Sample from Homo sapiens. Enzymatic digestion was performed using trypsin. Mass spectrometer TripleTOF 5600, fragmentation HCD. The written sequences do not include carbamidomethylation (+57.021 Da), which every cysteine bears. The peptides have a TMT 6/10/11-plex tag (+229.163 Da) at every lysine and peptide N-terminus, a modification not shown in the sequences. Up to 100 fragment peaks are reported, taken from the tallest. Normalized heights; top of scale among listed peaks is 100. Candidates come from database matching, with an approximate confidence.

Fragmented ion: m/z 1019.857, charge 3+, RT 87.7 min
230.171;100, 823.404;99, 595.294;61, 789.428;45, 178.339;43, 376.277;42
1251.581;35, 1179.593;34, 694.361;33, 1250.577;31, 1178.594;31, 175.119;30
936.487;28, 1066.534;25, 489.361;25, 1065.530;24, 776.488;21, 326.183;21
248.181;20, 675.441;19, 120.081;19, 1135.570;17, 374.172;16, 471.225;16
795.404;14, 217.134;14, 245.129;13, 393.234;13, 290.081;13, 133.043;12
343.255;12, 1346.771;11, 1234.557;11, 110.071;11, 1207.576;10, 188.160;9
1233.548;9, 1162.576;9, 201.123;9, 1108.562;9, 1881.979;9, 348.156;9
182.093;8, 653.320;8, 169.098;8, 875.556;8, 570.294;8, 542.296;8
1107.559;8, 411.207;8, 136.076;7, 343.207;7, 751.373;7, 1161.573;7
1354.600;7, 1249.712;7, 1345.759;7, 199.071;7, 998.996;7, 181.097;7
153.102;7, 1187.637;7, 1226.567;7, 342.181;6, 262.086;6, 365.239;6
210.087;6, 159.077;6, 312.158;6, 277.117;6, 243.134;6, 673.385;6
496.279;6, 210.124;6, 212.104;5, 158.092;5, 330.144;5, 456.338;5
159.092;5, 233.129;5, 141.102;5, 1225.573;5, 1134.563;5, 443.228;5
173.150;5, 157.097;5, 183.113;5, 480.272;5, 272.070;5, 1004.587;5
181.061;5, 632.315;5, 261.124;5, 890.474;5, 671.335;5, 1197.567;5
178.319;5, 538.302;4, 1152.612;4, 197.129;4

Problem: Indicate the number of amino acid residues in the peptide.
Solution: Residue count: 22.

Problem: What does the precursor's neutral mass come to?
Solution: First m/z − 1.00728, then × 3: 3056.549 Da.

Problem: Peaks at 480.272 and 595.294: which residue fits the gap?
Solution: The residue mass of aspartate (D) is 115.027, which matches the gap of 115.022.

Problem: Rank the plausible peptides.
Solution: YSDVELECEVTGTPPFEVTWLK 99%

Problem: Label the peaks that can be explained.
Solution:
- F immonium, 120.081
- C(cam) immonium, 133.043
- Y immonium, 136.076
- W immonium, 159.092
- cleaved tag, 230.171
- internal-PPF, 342.181
- a1, 365.239
- internal-PFE, 374.172
- y1, 376.277
- b1, 393.234
- internal-TPPF, 443.228
- internal-PPFE, 471.225
- b2, 480.272
- y2, 489.361
- internal-PPFEV, 570.294
- b3, 595.294
- y9++, 673.385
- y3, 675.441
- b4, 694.361
- y4, 776.488
- a5, 795.404
- b5, 823.404
- y5, 875.556
- b6, 936.487
- y6, 1004.587
- b7, 1065.530
- b7 13C, 1066.534
- a8, 1197.567
- b8, 1225.573
- b8 13C, 1226.567
- y9, 1345.759
- y9 13C, 1346.771
- b9, 1354.600

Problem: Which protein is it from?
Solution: Titin (TTN, Q8WZ42), residues 5896 to 5917.

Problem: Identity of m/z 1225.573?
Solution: The identity of the m/z 1225.573 peak is b8: the first 8 residues (YSDVELEC), charge 1+.

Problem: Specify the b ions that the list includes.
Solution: b1, b2, b3, b4, b5, b6, b7, b8 and b9.

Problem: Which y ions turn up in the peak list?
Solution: y1, y2, y3, y4, y5, y6 and y9.